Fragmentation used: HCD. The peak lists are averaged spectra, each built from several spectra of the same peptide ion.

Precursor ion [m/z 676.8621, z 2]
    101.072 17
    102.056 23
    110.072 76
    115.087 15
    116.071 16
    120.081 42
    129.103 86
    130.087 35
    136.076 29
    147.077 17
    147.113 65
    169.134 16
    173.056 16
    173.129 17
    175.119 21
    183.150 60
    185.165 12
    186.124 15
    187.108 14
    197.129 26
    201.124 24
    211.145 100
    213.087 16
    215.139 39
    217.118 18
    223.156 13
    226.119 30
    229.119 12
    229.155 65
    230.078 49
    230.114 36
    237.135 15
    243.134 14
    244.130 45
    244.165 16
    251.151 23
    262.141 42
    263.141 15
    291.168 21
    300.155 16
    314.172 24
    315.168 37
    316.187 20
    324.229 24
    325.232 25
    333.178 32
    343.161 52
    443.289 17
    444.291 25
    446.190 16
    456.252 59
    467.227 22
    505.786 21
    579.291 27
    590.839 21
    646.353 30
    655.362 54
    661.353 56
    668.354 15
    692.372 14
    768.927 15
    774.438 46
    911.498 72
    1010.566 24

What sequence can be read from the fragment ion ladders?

Precursor at m/z 676.8621 and 2+, hence neutral mass 1351.710 Da.

From the C-terminus, the y series, with water plus one proton (19.018) as its origin:
y1 147.113: +128.095 = K
y2 262.141: +115.028 = D
y3 333.178: +71.037 = A
y 661.353: +328.175 = an unassigned stretch
y 774.438: +113.085 = L/I
y 911.498: +137.060 = H
y 1010.566: +99.068 = V
Beyond the last y ion, up to the whole peptide (MH+): 342.15 = an unassigned stretch

Start at 1.007 (a proton) and follow the b series from the N-terminus:
b 173.056: +172.049 = perhaps D + G (order unknown)
b 230.078: +57.022 = G
b 343.161: +113.083 = L/I
b 579.291: +236.130 = perhaps H + V (order unknown)
b 692.372: +113.081 = L/I

Reading, N- to C-terminus: {172.049}GLVHL{328.175}ADK (unresolved stretches are given as masses). I and L are not distinguished.

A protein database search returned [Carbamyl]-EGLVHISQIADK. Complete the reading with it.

The gap of 172.049 is [Carbamyl]-E, calculated 172.048.
The gap of 328.175 is SQI, calculated 328.175.
Peptide mass: 1351.710 Da (calculated).

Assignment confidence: confident
What each peak is:
m/z 147.113: y1
m/z 262.141: y2
m/z 333.178: y3
m/z 661.353: y6
m/z 774.438: y7
m/z 911.498: y8
m/z 456.252: y8²⁺
m/z 1010.566: y9
m/z 505.786: y9²⁺
m/z 590.839: y11²⁺
m/z 173.056: b1
m/z 230.078: b2
m/z 343.161: b3
m/z 579.291: b5
m/z 692.372: b6
m/z 129.103: y1-H2O
m/z 130.087: y1-NH3
m/z 244.130: y2-H2O
m/z 315.168: a3
m/z 668.354: parent-NH3²⁺
m/z 173.129: int IS-CO
m/z 201.124: int IS
m/z 223.156: int HI-CO
m/z 237.135: int VH
m/z 251.151: int HI
m/z 300.155: int IAD
m/z 101.072: imm Q
m/z 102.056: imm E
m/z 110.072: imm H
m/z 263.141: y2 13C